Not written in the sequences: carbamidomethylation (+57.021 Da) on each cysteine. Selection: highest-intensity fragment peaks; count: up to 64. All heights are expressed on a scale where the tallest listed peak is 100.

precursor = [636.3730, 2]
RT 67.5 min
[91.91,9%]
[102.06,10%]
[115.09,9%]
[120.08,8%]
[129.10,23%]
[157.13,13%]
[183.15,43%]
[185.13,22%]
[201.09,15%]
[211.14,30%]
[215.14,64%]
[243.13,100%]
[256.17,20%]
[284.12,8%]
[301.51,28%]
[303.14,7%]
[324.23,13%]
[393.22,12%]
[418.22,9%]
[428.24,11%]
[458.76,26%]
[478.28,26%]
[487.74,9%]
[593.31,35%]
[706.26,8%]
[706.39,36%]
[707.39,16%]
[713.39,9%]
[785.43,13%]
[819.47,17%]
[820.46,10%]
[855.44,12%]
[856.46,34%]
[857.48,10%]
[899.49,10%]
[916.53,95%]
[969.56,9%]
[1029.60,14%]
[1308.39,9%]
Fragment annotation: y4 478.28 | y5 593.31 | y6 706.39 | y7 819.47 | y8 916.53 | y8^2 458.76 | b2 243.13 | a2 215.14 | internal LP-CO 183.15 | internal LP 211.14 | internal LPL 324.23 | immonium E 102.06 | immonium F 120.08
Peptide: LELPLLDVFGR
Est. probability: 0.99
Runners-up: -
Modifications: none
Chemical formula: C60H98N14O16
Calculated mass: 1270.7285 Da
Mass error: +2.3 ppm
Cleavages seen: 6 of 10
Protein match: S-(Hydroxymethyl)mycothiol dehydrogenase (OGH68_07095, A0ABY6I2P6)
Residues: 288-298
Precursor neutral mass: 1270.731 Da
Order taken from the database: L1-E2, V8-R11

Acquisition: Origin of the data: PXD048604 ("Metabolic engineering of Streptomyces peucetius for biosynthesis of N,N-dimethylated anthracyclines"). Sampled organism(s): Streptomyces peucetius subsp. caesius. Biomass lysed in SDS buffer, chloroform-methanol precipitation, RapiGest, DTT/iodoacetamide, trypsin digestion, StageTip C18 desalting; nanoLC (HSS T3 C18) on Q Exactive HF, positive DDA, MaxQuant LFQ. Proteins were proteolysed with trypsin. Fragment spectra were generated by HCD and measured on Q Exactive HF.